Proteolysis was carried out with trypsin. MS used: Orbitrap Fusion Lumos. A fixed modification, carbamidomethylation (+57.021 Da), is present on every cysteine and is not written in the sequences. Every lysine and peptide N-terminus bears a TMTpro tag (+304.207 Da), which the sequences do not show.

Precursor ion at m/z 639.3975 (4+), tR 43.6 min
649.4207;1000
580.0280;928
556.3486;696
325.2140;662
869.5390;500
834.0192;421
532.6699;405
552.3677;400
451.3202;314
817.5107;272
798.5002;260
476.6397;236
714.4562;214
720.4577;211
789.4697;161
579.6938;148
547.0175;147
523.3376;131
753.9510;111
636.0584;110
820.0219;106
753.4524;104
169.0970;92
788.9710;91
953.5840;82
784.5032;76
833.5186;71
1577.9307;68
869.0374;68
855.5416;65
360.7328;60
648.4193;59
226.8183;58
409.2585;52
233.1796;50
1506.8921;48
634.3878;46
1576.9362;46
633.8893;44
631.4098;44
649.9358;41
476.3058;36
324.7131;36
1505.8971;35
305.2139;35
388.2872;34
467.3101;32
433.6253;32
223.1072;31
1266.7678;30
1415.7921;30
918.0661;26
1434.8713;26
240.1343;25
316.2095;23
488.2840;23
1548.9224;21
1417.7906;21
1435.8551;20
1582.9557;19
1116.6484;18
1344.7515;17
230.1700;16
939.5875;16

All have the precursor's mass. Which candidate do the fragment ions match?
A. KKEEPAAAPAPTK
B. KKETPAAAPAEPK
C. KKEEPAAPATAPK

A, that is, KKEEPAAAPAPTK. The b and y ion matches total 21 for A, 10 for B and 12 for C.

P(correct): 99%
Peak labels: y3 = 649.4207; b8+++ = 580.0280; b7+++ = 556.3486; y3++ = 325.2140; b8++ = 869.5390; b7++ = 834.0192; b6+++ = 532.6699; y2 = 552.3677; y1 = 451.3202; y5 = 817.5107; b6++ = 798.5002; b4+++ = 476.6397; b4++ = 714.4562; y4 = 720.4577; b10+++ = 636.0584; internal PA = 169.0970; b10++ = 953.5840; y4++ = 360.7328; y5++ = 409.2585; y3-H2O = 631.4098; b3++ = 649.9358; tag ion = 305.2139; b3+++ = 433.6253; b9++ = 918.0661; internal PAA = 240.1343; y3-H2O++ = 316.2095